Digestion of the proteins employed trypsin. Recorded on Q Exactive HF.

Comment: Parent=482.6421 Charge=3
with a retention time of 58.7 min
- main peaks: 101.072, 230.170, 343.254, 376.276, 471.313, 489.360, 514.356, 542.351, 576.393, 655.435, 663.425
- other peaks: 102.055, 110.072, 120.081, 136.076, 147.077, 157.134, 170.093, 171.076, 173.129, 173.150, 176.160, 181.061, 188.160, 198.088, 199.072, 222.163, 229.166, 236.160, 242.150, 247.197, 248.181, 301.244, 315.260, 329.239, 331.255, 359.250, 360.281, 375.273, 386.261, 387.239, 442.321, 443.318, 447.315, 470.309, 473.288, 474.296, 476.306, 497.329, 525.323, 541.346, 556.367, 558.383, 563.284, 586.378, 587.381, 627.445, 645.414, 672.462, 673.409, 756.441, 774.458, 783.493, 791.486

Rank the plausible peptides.
[+229.1629]-LQALQSSLK[+229.1629]
How sure: 99%

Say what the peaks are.
imm. Q 101.072
whole tag 230.170
int LQ 242.150
a1 315.260
b1 343.254
y1-NH3 359.250
y1 376.276
y5-H2O(2+) 387.239
a2 443.318
b2 471.313
y2 489.360
a3 514.356
b3-NH3 525.323
b3 542.351
y3-H2O 558.383
y3 576.393
y4-H2O 645.414
b4 655.435
y4 663.425
y5-NH3 774.458
b5 783.493
y5 791.486

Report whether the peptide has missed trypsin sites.
Count: 0.

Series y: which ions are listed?
y1, y2, y3, y4 and y5.

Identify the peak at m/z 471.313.
The identity of the m/z 471.313 peak is b2: the first 2 residues (LQ), charge 1+.

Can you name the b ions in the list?
b1, b2, b3, b4 and b5.